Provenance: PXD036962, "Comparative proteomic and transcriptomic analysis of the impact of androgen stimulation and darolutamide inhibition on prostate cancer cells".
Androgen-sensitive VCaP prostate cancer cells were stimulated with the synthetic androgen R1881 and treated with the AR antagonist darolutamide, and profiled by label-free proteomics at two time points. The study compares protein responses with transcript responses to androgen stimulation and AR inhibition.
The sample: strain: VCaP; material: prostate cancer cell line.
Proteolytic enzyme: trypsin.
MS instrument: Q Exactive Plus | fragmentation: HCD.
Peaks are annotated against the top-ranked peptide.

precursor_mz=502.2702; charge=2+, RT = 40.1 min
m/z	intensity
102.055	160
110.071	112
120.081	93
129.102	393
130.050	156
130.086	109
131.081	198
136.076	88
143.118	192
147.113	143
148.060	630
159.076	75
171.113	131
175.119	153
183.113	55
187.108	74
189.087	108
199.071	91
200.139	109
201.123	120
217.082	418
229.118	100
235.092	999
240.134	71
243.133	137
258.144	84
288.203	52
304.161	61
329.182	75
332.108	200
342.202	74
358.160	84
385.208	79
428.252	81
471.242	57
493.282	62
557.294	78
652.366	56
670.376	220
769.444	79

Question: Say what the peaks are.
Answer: 102.055 (imm(E)), 130.050 (y1-18), 148.060 (y1), 183.113 (b2-17), 187.108 (int VS), 200.139 (b2), 201.123 (int EV-28), 217.082 (y2-18), 229.118 (int EV), 235.092 (y2), 240.134 (int KE-18), 243.133 (int EL), 258.144 (int KE), 329.182 (b3), 342.202 (int VEL), 358.160 (int EVE), 428.252 (b4), 471.242 (int EVEL), 557.294 (b5), 652.366 (b6-18), 670.376 (b6), 769.444 (b7)

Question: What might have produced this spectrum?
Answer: AKEVELVSE
Est. probability: 99%

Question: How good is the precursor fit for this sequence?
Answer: Calc. m/z 502.2689, error +2.5 ppm.

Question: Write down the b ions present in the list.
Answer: b2, b3, b4, b5, b6 and b7.